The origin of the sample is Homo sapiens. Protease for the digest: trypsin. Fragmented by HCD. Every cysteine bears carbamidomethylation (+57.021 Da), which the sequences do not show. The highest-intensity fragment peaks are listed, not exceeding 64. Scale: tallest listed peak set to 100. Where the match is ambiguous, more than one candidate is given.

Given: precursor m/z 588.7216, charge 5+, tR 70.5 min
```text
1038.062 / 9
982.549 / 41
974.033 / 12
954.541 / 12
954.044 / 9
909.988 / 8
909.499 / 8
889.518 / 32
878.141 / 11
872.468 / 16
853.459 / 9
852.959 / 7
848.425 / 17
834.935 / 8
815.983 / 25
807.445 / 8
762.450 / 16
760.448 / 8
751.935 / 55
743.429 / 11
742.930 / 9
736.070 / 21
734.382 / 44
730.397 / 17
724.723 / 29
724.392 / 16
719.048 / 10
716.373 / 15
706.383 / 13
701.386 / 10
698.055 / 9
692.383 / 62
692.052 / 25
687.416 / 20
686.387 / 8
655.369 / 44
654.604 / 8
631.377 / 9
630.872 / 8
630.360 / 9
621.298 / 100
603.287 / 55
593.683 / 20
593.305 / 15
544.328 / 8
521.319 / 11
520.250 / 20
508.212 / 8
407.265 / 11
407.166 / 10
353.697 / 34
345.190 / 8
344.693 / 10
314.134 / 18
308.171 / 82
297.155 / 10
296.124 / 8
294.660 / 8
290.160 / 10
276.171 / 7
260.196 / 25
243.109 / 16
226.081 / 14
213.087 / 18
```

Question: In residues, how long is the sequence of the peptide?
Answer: The peptide has 25 residues.

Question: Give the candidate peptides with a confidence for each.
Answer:
1. LGHPDTLNQGEFKELVRKDLQNFLK | 99%

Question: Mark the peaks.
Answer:
260.196: y(2)
407.265: y(3)
762.450: y(6)
630.872: y(10)^2
687.416: y(11)^2
751.935: y(12)^2
815.983: y(13)^2
544.328: y(13)^3
889.518: y(14)^2
954.044: y(15)^2
982.549: y(16)^2
655.369: y(16)^3
698.055: y(17)^3
736.070: y(18)^3
807.445: y(20)^3
878.141: y(22)^3
308.171: b(3)
520.250: b(5)
621.298: b(6)
734.382: b(7)
848.425: b(8)
742.930: y(12)-H2O^2
743.429: y(12)-NH3^2
974.033: y(16)-NH3^2
1038.062: y(17)-NH3^2
290.160: b(3)-H2O
603.287: b(6)-H2O
716.373: b(7)-H2O
593.305: a(6)
706.383: a(7)
213.087: internal-PD
243.109: internal-NQ
276.171: internal-FK
296.124: internal-PDT-H2O
314.134: internal-PDT
407.166: internal-GHPD
631.377: y(10)^2+i
954.541: y(15)^2+i

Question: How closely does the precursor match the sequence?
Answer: The computed m/z is 588.7206; the error is therefore +1.7 ppm.